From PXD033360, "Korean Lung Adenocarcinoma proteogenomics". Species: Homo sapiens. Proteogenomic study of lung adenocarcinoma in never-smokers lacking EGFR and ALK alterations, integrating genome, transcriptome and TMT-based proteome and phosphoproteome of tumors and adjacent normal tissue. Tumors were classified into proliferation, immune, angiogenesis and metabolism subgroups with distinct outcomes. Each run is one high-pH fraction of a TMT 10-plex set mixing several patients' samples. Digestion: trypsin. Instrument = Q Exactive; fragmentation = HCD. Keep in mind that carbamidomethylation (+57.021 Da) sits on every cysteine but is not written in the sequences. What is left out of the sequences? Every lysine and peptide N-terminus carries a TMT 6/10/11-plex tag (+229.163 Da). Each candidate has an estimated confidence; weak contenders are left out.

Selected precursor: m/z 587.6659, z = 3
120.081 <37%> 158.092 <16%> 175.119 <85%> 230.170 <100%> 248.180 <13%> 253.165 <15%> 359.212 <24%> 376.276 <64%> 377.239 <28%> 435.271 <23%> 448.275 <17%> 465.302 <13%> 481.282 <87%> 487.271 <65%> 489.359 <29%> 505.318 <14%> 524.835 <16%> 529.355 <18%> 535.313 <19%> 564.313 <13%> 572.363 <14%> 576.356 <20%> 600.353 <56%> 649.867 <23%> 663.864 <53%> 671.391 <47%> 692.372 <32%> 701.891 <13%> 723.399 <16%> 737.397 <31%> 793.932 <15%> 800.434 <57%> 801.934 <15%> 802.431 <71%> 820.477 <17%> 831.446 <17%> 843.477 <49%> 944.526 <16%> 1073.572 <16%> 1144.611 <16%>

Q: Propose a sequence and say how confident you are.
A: EQLAELRQEFLR
Estimated confidence: 99%

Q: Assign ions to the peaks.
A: 175.119 -> y1 +R, 435.271 -> y3 +FL, 564.313 -> y4 +E, 692.372 -> y5 +Q, 481.282 -> y7(2+) +LR, 701.891 -> y11(2+), 359.212 -> b1 +E, 487.271 -> b2 +Q, 600.353 -> b3 +L, 671.391 -> b4 +A, 800.434 -> b5 +E, 535.313 -> b7(2+) +LR, 663.864 -> b9(2+) +QE, 737.397 -> b10(2+) +F, 793.932 -> b11(2+) +L, 158.092 -> y1-NH3, 831.446 -> y6-NH3, 944.526 -> y7-NH3, 1073.572 -> y8-NH3, 1144.611 -> y9-NH3, 572.363 -> a3, 120.081 -> imm. F, 230.170 -> intact tag

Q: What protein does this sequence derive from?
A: Protein GOLM2 (GOLM2, Q6P4E1), residues 128 to 139.